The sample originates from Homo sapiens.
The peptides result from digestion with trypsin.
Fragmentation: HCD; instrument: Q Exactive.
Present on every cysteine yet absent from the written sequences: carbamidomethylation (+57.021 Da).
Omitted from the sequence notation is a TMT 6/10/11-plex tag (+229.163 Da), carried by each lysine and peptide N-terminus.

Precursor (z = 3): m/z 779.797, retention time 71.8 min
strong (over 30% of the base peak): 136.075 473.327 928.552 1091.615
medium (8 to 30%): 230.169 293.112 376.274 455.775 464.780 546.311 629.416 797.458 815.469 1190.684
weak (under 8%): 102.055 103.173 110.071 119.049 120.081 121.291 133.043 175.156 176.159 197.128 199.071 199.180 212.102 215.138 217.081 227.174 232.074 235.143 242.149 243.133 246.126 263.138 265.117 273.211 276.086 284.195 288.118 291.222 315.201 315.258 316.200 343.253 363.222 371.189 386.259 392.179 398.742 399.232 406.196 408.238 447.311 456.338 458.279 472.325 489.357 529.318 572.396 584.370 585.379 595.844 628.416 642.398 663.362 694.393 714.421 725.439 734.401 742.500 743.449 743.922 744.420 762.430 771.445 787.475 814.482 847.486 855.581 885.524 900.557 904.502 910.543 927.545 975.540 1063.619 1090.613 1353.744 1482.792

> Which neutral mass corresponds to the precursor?
That works out to 2336.369 Da: (m/z − 1.00728) × 3.

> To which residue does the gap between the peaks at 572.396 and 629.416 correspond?
Gap: 57.020 | Match: glycine (G) | Residue mass: 57.021

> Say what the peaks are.
376.274 y1+ +K
473.327 y2+ +P
572.396 y3+ +V
629.416 y4+ +G
742.500 y5+ +L
855.581 y6+ +L
343.253 b1+ +I
456.338 b2+ +L
585.379 b3+ +E
714.421 b4+ +E
815.469 b5+ +T
928.552 b6+ +L
1091.615 b7+ +Y
1190.684 b8+ +V
1353.744 b9+ +Y
1482.792 b10+ +E
797.458 b5-H2O+
910.543 b6-H2O+
315.258 a1+
787.475 a5+
900.557 a6+
1063.619 a7+
197.128 int VP
199.180 int LL-CO
215.138 int TL
227.174 int LL
235.143 int YV-CO
243.133 int LE
263.138 int YV
265.117 int YE-CO
284.195 int LLG
293.112 int YE
392.179 int VYE
406.196 int YEL
102.055 immonium E
136.075 immonium Y
230.169 tag ion

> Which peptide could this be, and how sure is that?
ILEETLYVYELLGVPK, probability 0.99

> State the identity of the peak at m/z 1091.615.
For m/z 1091.615, the assignment is b7+: the first 7 residues (ILEETLY), charge 1+.

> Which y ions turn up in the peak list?
y1, y2, y3, y4, y5 and y6.